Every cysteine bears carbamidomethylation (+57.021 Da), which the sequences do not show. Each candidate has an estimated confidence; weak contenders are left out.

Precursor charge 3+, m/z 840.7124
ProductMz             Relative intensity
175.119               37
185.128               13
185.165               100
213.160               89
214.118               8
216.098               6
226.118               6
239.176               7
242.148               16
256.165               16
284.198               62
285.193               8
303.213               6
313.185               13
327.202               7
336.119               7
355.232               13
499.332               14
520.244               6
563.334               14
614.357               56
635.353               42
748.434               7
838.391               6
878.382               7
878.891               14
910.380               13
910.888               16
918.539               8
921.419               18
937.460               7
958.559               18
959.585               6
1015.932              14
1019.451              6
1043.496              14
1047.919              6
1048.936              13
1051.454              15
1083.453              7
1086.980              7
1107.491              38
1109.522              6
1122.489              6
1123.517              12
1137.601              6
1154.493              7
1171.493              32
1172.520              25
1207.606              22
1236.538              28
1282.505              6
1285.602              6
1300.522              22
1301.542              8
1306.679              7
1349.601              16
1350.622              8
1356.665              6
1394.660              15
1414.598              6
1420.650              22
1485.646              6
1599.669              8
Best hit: VLAAAGSMGYDALEGEM[+15.9949]CDLM[+15.9949]KR
Match confidence: confident
Other contenders: none in contention
Monoisotopic mass: 2519.1165 Da
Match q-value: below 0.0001
Protein: Heat shock protein 60 (DPMN_062056, A0A9D4HIY9)
Location: 499-521
Species: Dreissena polymorpha
Observed mass: 2519.115 Da
Residues the ladder does not order: V1-L2, G6-M8, G9-Y10, D11-L13, G15-M17, C18-D19, L20-M21
Fragment assignments:
mz,ion
185.165,a2
213.160,b2
284.198,b3
1107.491,y9-CH4SO
175.119,y1
1171.493,y9
1236.538,y10-CH4SO
1420.650,y12-CH4SO
1300.522,y10
910.888,y15++ 13C
256.165,int. LAA
1051.454,y19-CH4SO++
499.332,y4-CH4SO
563.334,y4
1015.932,y18-CH4SO++
355.232,b4
185.128,int. LA
910.380,y15++
214.118,int. AAA
1599.669,y13
878.382,y15-CH4SO++
327.202,int. LAAA
1083.453,y19++
336.119,int. GYD
1154.493,y21++
216.098,int. AGS
1122.489,y21-CH4SO++
1047.919,y18++
838.391,y6
303.213,y2
1282.505,y10-H2O

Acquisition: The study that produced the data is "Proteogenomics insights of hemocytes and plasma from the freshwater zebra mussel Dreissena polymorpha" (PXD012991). Sampled organism(s): Dreissena polymorpha. Protein digestion was performed with trypsin. The experiment used Q Exactive as its mass spectrometer.